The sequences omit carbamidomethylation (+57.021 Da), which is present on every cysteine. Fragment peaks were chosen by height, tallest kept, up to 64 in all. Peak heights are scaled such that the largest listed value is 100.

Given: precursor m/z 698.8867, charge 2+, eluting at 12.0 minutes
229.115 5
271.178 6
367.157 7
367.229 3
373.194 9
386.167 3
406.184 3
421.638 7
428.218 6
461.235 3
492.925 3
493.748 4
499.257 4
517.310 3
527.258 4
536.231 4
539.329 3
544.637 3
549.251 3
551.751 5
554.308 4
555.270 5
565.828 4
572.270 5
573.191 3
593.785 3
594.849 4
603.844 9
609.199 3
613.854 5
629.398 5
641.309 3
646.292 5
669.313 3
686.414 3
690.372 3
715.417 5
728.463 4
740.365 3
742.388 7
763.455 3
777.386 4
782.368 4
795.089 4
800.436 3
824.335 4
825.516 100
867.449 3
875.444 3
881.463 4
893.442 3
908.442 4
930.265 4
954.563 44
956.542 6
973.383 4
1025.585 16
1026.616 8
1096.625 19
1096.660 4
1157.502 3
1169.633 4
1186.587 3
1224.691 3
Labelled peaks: y5 at 629.398, y6 +V at 728.463, y7 +P at 825.516, y8 +E at 954.563, y9 +A at 1025.585, y10 +A at 1096.625, y11 +Q at 1224.691, b6 at 572.270, b7 +P at 669.313, b9 +VI at 881.463, y2-NH3 at 271.178, y11-H2O++ at 603.844, p-NH3++ at 690.372, int. LD at 229.115
Match: TAQAAEPVILDLR (firm)
Modifications: none
Formula: C61H105N17O20
Monoisotopic mass: 1395.7722 Da
Error: -9.5 ppm
Intensity explained: 53%
Backbone bonds with an ion: 8 of 12
Source protein: Disabled homolog 1 (Dab1, P97318)

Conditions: Species of origin: Mus musculus. The study maps the interaction partners of the meiotic protein TESMIN in mouse testicular germ cells. Transgenic mice expressing TESMIN fused to BioID2 or TurboID, on Tesmin knockout or heterozygous backgrounds, were compared with wild type. Anti-FLAG immunoprecipitation and streptavidin pull-down of biotinylated proteins were followed by mass spectrometry; biotin was supplied in culture medium or by injection. The digesting enzyme was trypsin. The instrument in this experiment was timsTOF Pro.